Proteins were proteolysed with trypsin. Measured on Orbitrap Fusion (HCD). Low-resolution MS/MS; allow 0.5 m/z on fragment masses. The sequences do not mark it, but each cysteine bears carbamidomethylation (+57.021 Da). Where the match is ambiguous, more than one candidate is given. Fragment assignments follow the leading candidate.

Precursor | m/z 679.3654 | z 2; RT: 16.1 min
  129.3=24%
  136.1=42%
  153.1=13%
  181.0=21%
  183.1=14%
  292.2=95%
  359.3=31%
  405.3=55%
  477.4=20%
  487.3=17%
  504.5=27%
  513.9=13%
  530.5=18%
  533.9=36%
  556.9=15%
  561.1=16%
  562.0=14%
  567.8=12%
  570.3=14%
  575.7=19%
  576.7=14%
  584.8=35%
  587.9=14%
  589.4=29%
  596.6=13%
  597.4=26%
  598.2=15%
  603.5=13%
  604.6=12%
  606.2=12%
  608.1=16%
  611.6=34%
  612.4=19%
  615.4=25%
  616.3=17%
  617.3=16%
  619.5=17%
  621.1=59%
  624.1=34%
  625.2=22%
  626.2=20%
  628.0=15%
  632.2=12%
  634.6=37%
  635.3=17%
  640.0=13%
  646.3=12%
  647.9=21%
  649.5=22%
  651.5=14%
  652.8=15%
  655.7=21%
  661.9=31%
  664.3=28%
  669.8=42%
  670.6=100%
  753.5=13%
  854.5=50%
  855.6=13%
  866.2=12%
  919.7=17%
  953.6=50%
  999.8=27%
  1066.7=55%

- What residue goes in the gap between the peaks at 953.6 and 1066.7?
  A difference of 113.1 is observed; it matches leucine or isoleucine (L/I), residue mass 113.1.

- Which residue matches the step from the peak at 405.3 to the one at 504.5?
  Measured gap 99.2 versus residue mass 99.1: a match to valine (V).

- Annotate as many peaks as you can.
  * 292.2 = b2
* 359.3 = y3
* 405.3 = b3
* 477.4 = y8²⁺
* 487.3 = y4 or b4-NH3
* 504.5 = b4
* 533.9 = y9²⁺
* 624.1 = y5
* 670.6 = prec-H2O²⁺
* 753.5 = y6
* 854.5 = y7
* 855.6 = y7 M+1
* 953.6 = y8
* 999.8 = b8
* 1066.7 = y9

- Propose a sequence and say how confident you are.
  1. YQIVTEHKPSR (99%)

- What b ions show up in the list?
  b2, b3, b4 and b8.